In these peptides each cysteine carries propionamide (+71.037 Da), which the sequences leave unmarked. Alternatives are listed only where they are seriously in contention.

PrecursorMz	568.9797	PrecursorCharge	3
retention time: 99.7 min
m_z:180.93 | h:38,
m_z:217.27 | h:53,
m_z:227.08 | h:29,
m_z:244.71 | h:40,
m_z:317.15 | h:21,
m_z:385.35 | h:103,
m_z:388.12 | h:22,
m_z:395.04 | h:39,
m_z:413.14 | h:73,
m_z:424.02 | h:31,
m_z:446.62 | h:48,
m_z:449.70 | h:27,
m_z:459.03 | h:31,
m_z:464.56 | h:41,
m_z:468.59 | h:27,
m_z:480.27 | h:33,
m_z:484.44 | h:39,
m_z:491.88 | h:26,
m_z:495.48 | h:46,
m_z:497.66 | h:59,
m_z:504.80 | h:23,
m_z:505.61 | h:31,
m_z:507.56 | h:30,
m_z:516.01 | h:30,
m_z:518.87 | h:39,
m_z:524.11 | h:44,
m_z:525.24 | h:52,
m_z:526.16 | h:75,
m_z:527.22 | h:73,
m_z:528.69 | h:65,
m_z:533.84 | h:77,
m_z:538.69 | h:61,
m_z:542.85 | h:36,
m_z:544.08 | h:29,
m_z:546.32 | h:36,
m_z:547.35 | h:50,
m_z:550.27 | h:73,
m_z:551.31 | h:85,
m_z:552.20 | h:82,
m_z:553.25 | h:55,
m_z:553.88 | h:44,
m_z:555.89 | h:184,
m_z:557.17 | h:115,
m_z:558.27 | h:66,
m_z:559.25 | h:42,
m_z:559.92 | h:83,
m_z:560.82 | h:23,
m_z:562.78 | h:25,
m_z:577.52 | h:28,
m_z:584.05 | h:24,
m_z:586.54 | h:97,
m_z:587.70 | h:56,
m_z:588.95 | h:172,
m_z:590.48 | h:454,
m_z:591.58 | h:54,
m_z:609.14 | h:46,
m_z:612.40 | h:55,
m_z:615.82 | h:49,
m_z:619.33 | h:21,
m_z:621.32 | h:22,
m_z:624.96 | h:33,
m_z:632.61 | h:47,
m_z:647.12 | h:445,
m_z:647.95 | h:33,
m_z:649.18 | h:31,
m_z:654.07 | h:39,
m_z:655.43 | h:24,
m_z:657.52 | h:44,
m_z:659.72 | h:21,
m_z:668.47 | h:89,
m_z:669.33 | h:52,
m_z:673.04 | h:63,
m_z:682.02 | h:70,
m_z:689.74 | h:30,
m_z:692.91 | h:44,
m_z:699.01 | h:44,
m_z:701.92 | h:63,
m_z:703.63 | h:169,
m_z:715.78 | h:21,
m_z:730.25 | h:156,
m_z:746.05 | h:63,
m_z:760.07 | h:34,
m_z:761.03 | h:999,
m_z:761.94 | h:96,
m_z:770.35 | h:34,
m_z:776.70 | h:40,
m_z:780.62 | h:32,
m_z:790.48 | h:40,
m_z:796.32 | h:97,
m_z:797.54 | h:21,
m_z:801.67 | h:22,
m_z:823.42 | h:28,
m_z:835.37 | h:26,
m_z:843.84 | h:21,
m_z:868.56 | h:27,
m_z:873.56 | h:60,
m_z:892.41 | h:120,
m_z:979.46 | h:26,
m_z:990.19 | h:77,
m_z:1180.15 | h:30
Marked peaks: 413.14 b4 | 526.16 b5 | 551.31 y4-H2O | 559.92 b11-H2O++ | 590.48 y10++ | 647.12 y11++ | 668.47 y5 | 703.63 y12++ | 761.03 y13++ | 796.32 y14++
Match: LADIIPIDDAVKFM[Oxidation]K
Certainty: 98%
Mods: oxidation on M14 | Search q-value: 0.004 | Order taken from the database: P6-A10, V11-K15

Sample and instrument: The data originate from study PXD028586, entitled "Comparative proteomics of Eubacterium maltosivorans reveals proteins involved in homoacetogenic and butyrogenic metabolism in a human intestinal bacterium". The sample derives from Eubacterium maltosivorans. The sample: material: cells; time: late exponential phase. Protease: trypsin. MS/MS on LTQ Orbitrap, fragmentation by CID. MS2 resolution: low (0.5 m/z tolerance).